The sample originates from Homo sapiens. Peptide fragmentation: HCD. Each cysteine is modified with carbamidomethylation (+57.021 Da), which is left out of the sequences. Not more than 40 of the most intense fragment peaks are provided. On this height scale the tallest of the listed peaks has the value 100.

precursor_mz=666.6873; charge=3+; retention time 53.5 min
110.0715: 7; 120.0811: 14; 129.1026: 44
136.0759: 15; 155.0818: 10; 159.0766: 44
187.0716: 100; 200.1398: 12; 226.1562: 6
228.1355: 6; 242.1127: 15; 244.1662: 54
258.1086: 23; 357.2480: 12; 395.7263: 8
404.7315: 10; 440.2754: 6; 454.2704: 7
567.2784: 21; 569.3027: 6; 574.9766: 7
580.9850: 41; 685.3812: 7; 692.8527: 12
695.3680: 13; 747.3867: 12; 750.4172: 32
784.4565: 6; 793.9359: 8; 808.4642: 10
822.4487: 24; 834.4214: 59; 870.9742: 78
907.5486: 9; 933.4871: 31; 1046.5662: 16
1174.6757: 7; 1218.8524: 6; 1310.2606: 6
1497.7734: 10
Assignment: DAAPGSPLDKLVSSTSDLPK, near certain, 99%
Modifications: none
Measured neutral mass: 1997.040 Da
Stretches of unproven order: D1-A2, P7-D9, S14-D17, P19-K20
Peak assignments:
110.0715: 7 <unassigned>; 120.0811: 14 <unassigned>; 129.1026: 44 <y1-H2O>
136.0759: 15 <unassigned>; 155.0818: 10 <internal PG>; 159.0766: 44 <a2>
187.0716: 100 <b2>; 200.1398: 12 <unassigned>; 226.1562: 6 <y2-H2O>
228.1355: 6 <unassigned>; 242.1127: 15 <internal PGS>; 244.1662: 54 <y2>
258.1086: 23 <b3>; 357.2480: 12 <y3>; 395.7263: 8 <unassigned>
404.7315: 10 <unassigned>; 440.2754: 6 <unassigned>; 454.2704: 7 <y4-H2O>
567.2784: 21 <internal PGSPLD>; 569.3027: 6 <unassigned>; 574.9766: 7 <unassigned>
580.9850: 41 <y17 3+>; 685.3812: 7 <unassigned>; 692.8527: 12 <unassigned>
695.3680: 13 <unassigned>; 747.3867: 12 <y7>; 750.4172: 32 <y14 2+>
784.4565: 6 <unassigned>; 793.9359: 8 <y15 2+>; 808.4642: 10 <unassigned>
822.4487: 24 <y16 2+>; 834.4214: 59 <y8>; 870.9742: 78 <y17 2+>
907.5486: 9 <unassigned>; 933.4871: 31 <y9>; 1046.5662: 16 <y10>
1174.6757: 7 <y11>; 1218.8524: 6 <unassigned>; 1310.2606: 6 <unassigned>
1497.7734: 10 <unassigned>